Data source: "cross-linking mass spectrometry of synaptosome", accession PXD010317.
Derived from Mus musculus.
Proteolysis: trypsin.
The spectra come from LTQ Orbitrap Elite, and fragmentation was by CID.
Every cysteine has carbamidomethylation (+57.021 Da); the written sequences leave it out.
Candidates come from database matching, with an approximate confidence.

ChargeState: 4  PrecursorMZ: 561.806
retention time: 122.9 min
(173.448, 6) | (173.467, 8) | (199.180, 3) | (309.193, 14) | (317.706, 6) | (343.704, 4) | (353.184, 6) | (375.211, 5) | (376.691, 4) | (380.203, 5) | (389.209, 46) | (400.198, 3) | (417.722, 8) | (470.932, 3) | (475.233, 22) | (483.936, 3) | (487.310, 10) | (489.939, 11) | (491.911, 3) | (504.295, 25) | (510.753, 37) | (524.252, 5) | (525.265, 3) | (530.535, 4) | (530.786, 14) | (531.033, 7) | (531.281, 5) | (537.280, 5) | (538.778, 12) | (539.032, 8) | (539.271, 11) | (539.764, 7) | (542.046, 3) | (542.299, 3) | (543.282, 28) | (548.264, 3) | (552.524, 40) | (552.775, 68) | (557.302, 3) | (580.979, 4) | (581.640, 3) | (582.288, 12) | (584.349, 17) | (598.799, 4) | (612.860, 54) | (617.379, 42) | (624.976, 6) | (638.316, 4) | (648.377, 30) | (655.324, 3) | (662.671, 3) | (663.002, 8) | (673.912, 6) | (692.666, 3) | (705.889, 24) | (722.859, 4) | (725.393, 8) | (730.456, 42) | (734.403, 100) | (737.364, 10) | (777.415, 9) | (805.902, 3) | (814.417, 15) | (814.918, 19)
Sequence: RVTFLCGDAGPLAVGAVIYHK [90%]
Modifications: only the fixed ones
Molecular formula: C102H162N28O27S
Share of listed intensity explained: 59%
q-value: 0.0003
Protein match: LanC-like protein 2 (Lancl2, Q9JJK2)
Taxon: Mus musculus
Peak annotations: 734.403 -> y15 2+ | 612.860 -> y12 2+ | 389.209 -> b6 2+ | 617.379 -> b5 | 510.753 -> b9 2+ | 648.377 -> y13 2+ | 543.282 -> y16 3+ | 504.295 -> b4 | 705.889 -> y14 2+ | 475.233 -> b8 2+ | 814.918 -> y16 2+ isotope | 584.349 -> y11 2+ | 814.417 -> y16 2+ | 309.193 -> b5 2+ | 489.939 -> y15 3+ | 777.415 -> b6 | 417.722 -> b7 2+ | 725.393 -> y15-H2O 2+ | 380.203 -> b6-H2O 2+ | 580.979 -> y17 3+ | 557.302 -> parent-H2O 4+ | 805.902 -> y16-NH3 2+ | 470.932 -> y14 3+